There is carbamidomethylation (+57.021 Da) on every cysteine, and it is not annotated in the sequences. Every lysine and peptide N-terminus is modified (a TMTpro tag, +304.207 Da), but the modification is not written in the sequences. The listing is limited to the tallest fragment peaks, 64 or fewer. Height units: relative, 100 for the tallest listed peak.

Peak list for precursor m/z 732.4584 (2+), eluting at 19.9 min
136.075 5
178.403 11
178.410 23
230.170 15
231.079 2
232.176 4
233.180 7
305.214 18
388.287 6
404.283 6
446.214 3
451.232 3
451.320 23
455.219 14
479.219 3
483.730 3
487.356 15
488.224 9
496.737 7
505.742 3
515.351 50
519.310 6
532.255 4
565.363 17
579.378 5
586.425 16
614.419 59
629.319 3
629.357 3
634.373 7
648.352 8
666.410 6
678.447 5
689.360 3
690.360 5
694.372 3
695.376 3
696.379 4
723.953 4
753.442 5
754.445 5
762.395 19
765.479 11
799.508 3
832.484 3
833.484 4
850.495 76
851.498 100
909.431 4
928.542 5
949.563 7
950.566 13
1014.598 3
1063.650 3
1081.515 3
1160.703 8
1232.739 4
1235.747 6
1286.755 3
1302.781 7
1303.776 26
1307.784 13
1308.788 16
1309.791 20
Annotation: 305.214 [whole tag], 451.320 [y1], 487.356 [a2], 515.351 [b2], 579.378 [y2], 586.425 [a3], 614.419 [b3], 666.410 [y3], 753.442 [y4], 832.484 [y5-H2O], 850.495 [y5], 949.563 [y6]
Possible sequences:
1. PLVPSSQK [near certain, 99%]
PTMs: only the fixed ones
Molecular formula: C54[13C]14H116N12[15N]4O18
Matched intensity: 37%
Bonds covered: 6 of 7
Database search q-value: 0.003
Protein match: Ubiquitin-conjugating enzyme E2 R1 (CDC34, P49427)
Residues: 4-11
Organism: Homo sapiens
Order not fixed by the main ion series: P1-L2

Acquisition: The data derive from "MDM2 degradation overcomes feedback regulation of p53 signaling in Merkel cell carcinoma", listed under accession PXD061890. The analysed material came from Homo sapiens. Digestion protease: trypsin. Setup: Orbitrap Fusion Lumos, HCD.